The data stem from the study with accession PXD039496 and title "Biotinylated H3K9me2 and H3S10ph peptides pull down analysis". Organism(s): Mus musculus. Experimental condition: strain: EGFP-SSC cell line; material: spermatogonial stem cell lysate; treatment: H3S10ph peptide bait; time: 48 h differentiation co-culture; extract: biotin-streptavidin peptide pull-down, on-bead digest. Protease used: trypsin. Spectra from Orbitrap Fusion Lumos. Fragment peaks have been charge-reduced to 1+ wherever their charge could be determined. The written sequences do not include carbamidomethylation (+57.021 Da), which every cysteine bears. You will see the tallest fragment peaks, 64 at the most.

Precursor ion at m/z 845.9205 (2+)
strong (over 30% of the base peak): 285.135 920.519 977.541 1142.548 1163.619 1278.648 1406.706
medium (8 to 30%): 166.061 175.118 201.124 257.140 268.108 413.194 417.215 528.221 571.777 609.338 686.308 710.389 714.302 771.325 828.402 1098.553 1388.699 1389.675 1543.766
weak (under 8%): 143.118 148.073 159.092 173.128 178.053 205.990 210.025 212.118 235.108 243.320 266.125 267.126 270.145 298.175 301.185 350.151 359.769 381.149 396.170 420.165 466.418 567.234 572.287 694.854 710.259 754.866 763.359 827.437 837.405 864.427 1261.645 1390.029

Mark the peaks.
159.092: imm W
173.128: int SI-CO
175.118: y1
201.124: int SI
235.108: int SF
257.140: a2
266.125: int HQ
267.126: b2-H2O
285.135: b2
381.149: int HQD
396.170: b3-NH3
413.194: b3
528.221: b4
567.234: int HQDW
609.338: y5
686.308: a5
694.854: y12-H2O^2
710.389: y6
714.302: b5
771.325: b6
837.405: parent-NH3^2
920.519: y8
977.541: y9
1163.619: y10
1278.648: y11
1388.699: y12-H2O
1389.675: y12-NH3
1406.706: y12
1543.766: y13

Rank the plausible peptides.
1) FHQDWGPITSISFR | firm

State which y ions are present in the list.
y1, y5, y6, y8, y9, y10, y11, y12 and y13.

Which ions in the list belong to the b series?
b2, b3, b4, b5 and b6.

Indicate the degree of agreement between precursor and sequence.
+0.1 ppm, based on a calculated m/z of 845.9204.

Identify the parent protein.
WD repeat domain 36 (Wdr36, Q3TAQ9), residues 232 to 245.